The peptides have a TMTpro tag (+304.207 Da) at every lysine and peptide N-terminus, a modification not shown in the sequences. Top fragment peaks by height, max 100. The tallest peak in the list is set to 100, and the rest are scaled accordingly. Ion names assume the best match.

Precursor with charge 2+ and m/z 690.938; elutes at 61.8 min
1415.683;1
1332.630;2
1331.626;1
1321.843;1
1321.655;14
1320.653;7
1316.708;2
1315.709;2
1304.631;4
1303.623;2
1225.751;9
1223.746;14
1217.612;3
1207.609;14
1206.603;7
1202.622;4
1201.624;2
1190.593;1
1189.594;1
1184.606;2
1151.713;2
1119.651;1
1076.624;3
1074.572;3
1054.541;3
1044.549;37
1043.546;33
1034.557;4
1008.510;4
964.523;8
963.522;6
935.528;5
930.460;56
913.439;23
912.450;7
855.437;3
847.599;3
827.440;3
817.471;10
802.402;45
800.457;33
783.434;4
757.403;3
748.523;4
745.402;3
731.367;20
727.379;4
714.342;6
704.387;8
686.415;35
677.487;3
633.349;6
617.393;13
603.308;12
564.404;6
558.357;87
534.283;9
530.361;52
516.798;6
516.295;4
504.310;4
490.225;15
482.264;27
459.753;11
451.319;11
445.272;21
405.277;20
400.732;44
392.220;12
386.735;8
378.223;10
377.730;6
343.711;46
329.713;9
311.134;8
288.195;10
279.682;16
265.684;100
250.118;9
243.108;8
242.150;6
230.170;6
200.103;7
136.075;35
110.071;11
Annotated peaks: 451.319 y1, 817.471 b5, 534.283 b2, 704.387 b4, 564.404 y2, 633.349 b3, 748.523 y4, 677.487 y3, 847.599 y5
Candidate sequences:
1. NDVALIK (0.90)
Intensity explained: 5%; Source protein: Putative trypsin (Bd1391, Q6MN70); Taxon: Bdellovibrio bacteriovorus; Stretches of unproven order: N1-D2

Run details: Sample from Bdellovibrio bacteriovorus HD100. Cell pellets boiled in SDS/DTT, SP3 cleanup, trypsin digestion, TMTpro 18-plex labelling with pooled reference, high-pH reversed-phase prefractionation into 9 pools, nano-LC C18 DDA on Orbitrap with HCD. Experimental condition: strain: HD100 and K-12 MG1655; material: cell pellet; genotype: wild type; medium: Ca/HEPES buffer. Digestion enzyme: trypsin. Analysis was carried out on Orbitrap Fusion Lumos.